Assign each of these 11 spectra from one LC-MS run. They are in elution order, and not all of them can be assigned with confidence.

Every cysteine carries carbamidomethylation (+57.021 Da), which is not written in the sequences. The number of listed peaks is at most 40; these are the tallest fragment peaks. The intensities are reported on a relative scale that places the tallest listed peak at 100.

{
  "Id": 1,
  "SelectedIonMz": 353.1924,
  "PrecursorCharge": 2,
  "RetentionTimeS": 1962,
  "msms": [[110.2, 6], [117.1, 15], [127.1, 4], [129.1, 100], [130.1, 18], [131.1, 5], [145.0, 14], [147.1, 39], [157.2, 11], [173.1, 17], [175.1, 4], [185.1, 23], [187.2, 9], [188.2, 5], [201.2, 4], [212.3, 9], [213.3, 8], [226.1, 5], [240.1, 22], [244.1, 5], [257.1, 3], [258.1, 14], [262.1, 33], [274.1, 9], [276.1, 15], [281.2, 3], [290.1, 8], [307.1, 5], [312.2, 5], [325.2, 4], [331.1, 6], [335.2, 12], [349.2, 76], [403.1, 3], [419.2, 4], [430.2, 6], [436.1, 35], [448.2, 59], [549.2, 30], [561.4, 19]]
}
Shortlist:
  GSLVSDK (confident)
Formula: C29H52N8O12
Calculated monoisotopic mass: 704.3705 Da
Neutral mass: 704.370 Da
Marked peaks:
ion	m/z
a2	117.1
b2-H2O	127.1
y1-H2O	129.1
b2	145.0
y1	147.1
b3-H2O	240.1
y2-H2O	244.1
b3	258.1
y2	262.1
y5²⁺	281.2
y3-H2O	331.1
y3	349.2
y4-H2O	430.2
y4	448.2
y5	561.4

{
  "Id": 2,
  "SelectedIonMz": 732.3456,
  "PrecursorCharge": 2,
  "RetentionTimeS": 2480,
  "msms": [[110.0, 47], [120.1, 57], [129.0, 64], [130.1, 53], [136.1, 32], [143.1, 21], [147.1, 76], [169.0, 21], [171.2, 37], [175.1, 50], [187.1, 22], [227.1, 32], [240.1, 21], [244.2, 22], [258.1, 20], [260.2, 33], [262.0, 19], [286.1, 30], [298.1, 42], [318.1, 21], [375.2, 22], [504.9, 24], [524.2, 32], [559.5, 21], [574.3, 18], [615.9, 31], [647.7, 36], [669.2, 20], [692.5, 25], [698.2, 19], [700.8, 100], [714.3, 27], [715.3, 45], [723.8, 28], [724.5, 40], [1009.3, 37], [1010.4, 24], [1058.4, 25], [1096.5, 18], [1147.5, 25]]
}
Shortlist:
  AVM(ox)HEETENFLK (fairly confident)
Formula: C63H98N16O22S
Calculated monoisotopic mass: 1462.6762 Da
Neutral mass: 1462.677 Da
Marked peaks:
ion	m/z
Imm-H	110.0
Imm-F	120.1
y1-H2O	129.0
a2	143.1
y1	147.1
b2	171.2
y2	260.2
b3	318.1
y9²⁺	574.3
y10²⁺	647.7
y8	1009.3
y8 M+1	1010.4

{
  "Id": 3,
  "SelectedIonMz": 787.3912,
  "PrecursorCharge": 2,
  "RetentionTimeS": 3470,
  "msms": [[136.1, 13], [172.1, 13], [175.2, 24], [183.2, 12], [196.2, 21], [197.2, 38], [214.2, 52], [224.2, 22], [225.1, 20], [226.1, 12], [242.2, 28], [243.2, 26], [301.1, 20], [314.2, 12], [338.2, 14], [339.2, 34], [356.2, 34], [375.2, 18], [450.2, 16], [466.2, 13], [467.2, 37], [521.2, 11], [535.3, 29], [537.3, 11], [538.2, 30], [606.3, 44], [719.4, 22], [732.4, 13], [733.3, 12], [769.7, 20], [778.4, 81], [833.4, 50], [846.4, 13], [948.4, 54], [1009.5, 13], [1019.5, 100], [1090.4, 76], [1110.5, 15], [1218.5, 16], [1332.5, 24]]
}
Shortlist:
  QLNQAADNLACSLR (confident)
Formula: C63H108N22O23S
Calculated monoisotopic mass: 1572.7678 Da
Neutral mass: 1572.768 Da
Marked peaks:
ion	m/z
y1	175.2
a2	214.2
b2-H2O	224.2
b2	242.2
b3-H2O	338.2
b3-NH3	339.2
b3	356.2
y3	375.2
b4-H2O	466.2
b4-NH3	467.2
y4	535.3
b5-H2O	537.3
b5-NH3	538.2
y5	606.3
y6	719.4
p-H2O²⁺	778.4
y7	833.4
y8	948.4
y9	1019.5
y10	1090.4
y11	1218.5
y12	1332.5

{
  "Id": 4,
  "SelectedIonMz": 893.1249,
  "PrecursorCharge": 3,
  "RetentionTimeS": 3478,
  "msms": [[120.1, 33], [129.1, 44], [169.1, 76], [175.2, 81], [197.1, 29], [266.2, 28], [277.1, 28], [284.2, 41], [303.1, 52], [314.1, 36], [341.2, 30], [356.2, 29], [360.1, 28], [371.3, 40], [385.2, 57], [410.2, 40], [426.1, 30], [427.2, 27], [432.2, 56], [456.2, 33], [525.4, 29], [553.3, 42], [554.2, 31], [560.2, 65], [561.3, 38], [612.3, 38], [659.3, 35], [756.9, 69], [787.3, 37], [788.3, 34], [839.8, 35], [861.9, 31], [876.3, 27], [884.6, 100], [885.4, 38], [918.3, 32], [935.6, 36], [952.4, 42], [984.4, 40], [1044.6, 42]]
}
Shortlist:
  ASPVSLGVPSEAAPVGSQQQQVQEQR (fairly confident)
Formula: C112H185N35O41
Calculated monoisotopic mass: 2676.3467 Da
Neutral mass: 2676.353 Da
Marked peaks:
ion	m/z
y1	175.2
y2	303.1
b8²⁺	356.2
y3	432.2
y4	560.2
b7	612.3
y5	659.3
y13²⁺	756.9
y6	787.3
y17²⁺	935.6
y18²⁺	984.4

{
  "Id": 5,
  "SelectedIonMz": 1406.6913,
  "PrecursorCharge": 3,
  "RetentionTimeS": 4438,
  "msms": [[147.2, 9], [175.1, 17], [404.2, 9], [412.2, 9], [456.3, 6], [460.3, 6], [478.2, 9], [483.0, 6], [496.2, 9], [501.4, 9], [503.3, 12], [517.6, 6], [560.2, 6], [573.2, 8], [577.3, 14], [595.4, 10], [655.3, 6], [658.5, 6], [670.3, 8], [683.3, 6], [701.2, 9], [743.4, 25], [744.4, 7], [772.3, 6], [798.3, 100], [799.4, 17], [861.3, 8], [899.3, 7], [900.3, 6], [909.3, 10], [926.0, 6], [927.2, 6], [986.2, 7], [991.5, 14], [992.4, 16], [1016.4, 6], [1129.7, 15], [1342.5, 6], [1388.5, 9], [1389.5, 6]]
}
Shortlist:
  KPADAENYGNAIYIANHQNNYDM(ox)VTAANIVQPPTVTVGK (tentative)
Neutral mass: 4217.052 Da
Marked peaks:
ion	m/z
y1	147.2
y4	404.2
b4	412.2
b5	483.0
y5	503.3
b6-NH3	595.4
y7-H2O	683.3
y7	701.2
y8	798.3
y8 M+1	799.4
a8	861.3
y27³⁺	992.4

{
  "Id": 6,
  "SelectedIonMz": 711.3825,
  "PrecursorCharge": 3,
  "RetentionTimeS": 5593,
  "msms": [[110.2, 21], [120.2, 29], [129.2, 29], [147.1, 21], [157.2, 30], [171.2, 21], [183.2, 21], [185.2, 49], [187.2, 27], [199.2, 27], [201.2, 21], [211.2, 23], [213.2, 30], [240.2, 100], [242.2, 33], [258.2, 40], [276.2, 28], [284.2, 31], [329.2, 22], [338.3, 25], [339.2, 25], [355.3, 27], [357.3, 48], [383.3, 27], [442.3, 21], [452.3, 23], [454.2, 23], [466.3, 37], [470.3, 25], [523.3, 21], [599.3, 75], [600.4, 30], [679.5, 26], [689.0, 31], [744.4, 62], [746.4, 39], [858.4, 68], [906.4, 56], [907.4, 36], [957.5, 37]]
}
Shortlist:
  GTVVLATDPSATLCFPLIEK (fairly confident)
Formula: C96H158N22O30S
Calculated monoisotopic mass: 2131.1235 Da
Neutral mass: 2131.126 Da
Marked peaks:
ion	m/z
Imm-F	120.2
y1	147.1
b3	258.2
y2	276.2
a4	329.2
b4	357.3
a5	442.3
b5-H2O	452.3
y7²⁺	454.2
b5	470.3
b6-H2O	523.3
y5	599.3
y5 M+1	600.4
y12-H2O²⁺	679.5
y6	746.4
y7	906.4
y7 M+1	907.4

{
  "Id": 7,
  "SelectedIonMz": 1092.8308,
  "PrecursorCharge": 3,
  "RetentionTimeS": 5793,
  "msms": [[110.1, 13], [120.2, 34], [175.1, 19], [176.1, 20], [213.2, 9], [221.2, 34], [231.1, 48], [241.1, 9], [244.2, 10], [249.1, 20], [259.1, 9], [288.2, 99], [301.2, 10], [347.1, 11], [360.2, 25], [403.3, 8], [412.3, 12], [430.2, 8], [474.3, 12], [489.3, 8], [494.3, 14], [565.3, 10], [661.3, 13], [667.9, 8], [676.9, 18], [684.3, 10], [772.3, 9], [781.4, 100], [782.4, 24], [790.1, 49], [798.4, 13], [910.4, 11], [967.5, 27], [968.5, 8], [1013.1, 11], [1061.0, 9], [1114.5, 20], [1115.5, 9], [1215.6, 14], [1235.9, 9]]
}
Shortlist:
  YVSPEEFDEMKAEALAM(ox)GFTHAACGPFVR (doubtful)
  YVSPEEFDEM(ox)KAEALAMGFTHAACGPFVR (doubtful)
Positional isomers that this scan does not fully resolve.
Neutral mass: 3275.471 Da
Marked peaks (best match):
ion	m/z
Imm-H	110.1
Imm-F	120.2
y1	175.1
y5²⁺	288.2
y3-H2O	403.3
y19³⁺	684.3
b8	967.5
b8 M+1	968.5
b22²⁺	1235.9

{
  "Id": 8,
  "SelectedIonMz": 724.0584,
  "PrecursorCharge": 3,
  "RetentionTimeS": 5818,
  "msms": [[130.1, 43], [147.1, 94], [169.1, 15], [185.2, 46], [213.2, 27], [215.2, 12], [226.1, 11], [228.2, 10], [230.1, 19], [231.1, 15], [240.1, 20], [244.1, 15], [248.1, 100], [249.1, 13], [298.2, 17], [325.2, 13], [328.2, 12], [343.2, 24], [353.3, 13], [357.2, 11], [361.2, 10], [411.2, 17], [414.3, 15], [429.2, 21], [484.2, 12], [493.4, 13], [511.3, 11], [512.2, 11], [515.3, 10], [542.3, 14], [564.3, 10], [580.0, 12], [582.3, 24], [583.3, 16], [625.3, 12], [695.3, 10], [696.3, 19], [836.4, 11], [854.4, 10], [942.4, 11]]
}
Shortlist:
  IVDTLTASALNEPAALSAALTQ (fairly confident)
Formula: C94H160N24O34
Calculated monoisotopic mass: 2169.1529 Da
Neutral mass: 2169.153 Da
Marked peaks:
ion	m/z
y1-NH3	130.1
y1	147.1
a2	185.2
b2	213.2
y2-H2O	230.1
y2	248.1
b3	328.2
y3	361.2
b4-H2O	411.2
b4	429.2
b5	542.3
b6-H2O	625.3
b7-H2O	696.3
b9-H2O	854.4
y10	942.4

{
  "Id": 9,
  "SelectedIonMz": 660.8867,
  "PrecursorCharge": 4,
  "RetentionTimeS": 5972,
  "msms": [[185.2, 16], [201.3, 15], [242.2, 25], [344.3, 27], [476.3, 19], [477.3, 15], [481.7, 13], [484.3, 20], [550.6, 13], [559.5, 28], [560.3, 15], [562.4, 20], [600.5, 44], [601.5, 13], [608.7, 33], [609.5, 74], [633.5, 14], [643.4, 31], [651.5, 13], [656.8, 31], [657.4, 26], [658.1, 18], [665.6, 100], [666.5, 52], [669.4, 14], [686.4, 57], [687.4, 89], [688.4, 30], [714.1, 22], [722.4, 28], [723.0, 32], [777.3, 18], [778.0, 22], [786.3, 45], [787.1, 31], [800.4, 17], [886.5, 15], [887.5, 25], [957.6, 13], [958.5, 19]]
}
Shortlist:
  QKLPAHM(ox)VPVVLLQLASLPLSANGK (fairly confident)
Formula: C120H206N32O32S
Calculated monoisotopic mass: 2639.5197 Da
Neutral mass: 2639.518 Da
Marked peaks:
ion	m/z
y5	476.3
b13³⁺	481.7
b10²⁺	559.5
b6-H2O	657.4
b12²⁺	665.6
y7-NH3	669.4
y7	686.4
b14²⁺	786.3
y9	886.5
y10	957.6

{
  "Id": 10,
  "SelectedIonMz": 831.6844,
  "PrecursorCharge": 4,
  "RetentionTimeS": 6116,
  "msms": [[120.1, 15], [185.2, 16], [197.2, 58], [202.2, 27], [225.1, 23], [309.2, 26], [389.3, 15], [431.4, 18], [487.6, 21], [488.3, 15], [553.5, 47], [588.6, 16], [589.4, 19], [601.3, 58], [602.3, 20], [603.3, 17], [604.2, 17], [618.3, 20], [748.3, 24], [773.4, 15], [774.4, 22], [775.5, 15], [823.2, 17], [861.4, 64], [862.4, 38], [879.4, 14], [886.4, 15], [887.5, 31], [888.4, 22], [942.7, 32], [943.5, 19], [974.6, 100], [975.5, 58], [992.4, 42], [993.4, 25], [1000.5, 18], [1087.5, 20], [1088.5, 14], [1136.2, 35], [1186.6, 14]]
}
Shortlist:
  FIGM(ox)TEPSIIAAEPPNPLVNELIIM(ox)PDIEK (fairly confident)
Formula: C150H243N33O47S2
Calculated monoisotopic mass: 3322.7081 Da
Neutral mass: 3322.708 Da
Marked peaks:
ion	m/z
y3	389.3
b10²⁺	553.5
y5	601.3
y5 M+1	602.3
y6	748.3
y7	861.4
y7 M+1	862.4
b8	879.4
y17²⁺ or y8	974.6
b9	992.4
b9 M+1	993.4
y9	1087.5
y9 M+1	1088.5

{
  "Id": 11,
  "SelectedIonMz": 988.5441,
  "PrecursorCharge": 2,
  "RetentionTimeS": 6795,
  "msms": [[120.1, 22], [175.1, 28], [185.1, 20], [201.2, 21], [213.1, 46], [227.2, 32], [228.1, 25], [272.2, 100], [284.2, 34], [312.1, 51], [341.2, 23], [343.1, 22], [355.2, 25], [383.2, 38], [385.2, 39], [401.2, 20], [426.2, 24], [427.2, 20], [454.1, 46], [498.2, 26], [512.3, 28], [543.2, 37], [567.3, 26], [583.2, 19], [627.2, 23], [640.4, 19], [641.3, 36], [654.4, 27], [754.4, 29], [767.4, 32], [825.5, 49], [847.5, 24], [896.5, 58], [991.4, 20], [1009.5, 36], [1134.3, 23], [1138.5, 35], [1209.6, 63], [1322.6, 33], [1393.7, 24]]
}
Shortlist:
  AEPDVAALAELAAQQLLPR (confident)
Formula: C87H146N24O28
Calculated monoisotopic mass: 1975.0738 Da
Neutral mass: 1975.074 Da
Marked peaks:
ion	m/z
y1	175.1
b2	201.2
y2	272.2
y3	385.2
y4	498.2
b5	512.3
b6	583.2
b7	654.4
y6	754.4
b8	767.4
y7	825.5
y8	896.5
y9	1009.5
y10	1138.5
y11	1209.6
y12	1322.6
y13	1393.7

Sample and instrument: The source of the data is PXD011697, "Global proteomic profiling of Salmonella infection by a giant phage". The sample was sourced from Salmonella phage SPN3US. Recorded for this sample: material: cells; medium: M9CA medium with glucose. Cleaved with trypsin. Data acquired on Orbitrap Fusion Lumos. The fragment scans are low resolution (about ±0.5 m/z).